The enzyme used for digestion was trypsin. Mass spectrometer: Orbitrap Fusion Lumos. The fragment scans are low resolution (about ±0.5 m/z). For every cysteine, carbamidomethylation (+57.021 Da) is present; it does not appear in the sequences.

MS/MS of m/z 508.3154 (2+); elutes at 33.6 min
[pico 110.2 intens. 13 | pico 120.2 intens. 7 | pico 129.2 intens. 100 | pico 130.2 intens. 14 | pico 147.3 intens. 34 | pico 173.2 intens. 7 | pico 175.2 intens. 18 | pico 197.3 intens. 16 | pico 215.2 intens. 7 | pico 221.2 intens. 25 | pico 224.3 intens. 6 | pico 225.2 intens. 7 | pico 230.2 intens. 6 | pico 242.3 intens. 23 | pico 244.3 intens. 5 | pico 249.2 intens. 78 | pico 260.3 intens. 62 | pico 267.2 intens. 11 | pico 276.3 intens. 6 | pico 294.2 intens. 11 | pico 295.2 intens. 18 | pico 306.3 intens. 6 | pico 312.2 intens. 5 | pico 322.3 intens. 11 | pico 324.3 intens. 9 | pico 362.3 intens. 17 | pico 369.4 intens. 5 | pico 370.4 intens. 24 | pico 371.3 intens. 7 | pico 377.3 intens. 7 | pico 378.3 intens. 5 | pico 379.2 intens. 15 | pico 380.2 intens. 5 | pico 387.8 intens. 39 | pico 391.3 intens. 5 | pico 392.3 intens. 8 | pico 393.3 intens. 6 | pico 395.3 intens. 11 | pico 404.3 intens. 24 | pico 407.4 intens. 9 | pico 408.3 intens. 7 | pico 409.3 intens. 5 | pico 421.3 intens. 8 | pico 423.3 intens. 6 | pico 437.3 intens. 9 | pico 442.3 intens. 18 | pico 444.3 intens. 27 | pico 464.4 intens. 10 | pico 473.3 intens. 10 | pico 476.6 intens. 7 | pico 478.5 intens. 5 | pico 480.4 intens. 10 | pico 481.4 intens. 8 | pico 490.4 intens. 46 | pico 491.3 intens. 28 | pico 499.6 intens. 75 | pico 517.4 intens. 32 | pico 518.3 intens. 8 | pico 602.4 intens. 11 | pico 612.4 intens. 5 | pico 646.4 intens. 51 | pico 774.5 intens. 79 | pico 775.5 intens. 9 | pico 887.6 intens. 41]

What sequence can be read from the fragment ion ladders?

Since the precursor at m/z 508.3154 has charge 2+, its neutral mass is 1014.616 Da.

The y ladder begins at 19.018 (water plus a proton) and is read from the C-terminus:
y1 175.2: +156.2 = R
y2 276.3: +101.1 = T
y ion 404.3: +128.0 = a gap that may be K/Q, or A + G (this step gives no order)
y ion 517.4: +113.1 = L/I
y ion 646.4: +129.0 = E
y ion 774.5: +128.1 = K/Q
y ion 887.6: +113.1 = L/I
From the final y ion to the whole peptide (MH+): 128.0 = K/Q

b series, read from the N-terminus, beginning at a proton (1.007):
b2 242.3: +241.3 = a gap that may be K/Q + L/I (this step gives no order)
b3 370.4: +128.1 = K/Q
b5 612.4: +242.0 = a gap that may be E + L/I, or K/Q + N (this step gives no order)

Reading, N- to C-terminus: (K/Q)L(K/Q)EL(128.0 Da)TR (unresolved stretches are given as masses). L is written for L/I.

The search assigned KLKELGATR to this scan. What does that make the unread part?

- GA: calculated 128.059, observed 128.0
Peptide mass: 1014.619 Da (calculated).

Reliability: firm, 99%
Assignments: 175.2: y1; 224.3: b2-18; 225.2: b2-17; 242.3: b2; 276.3: y2; 370.4: b3; 371.3: b3+i; 387.8: y7^2; 404.3: y4; 421.3: b8^2; 444.3: y8^2; 499.6: p-18^2; 517.4: y5; 518.3: y5+i; 612.4: b5; 646.4: y6; 774.5: y7; 775.5: y7+i; 887.6: y8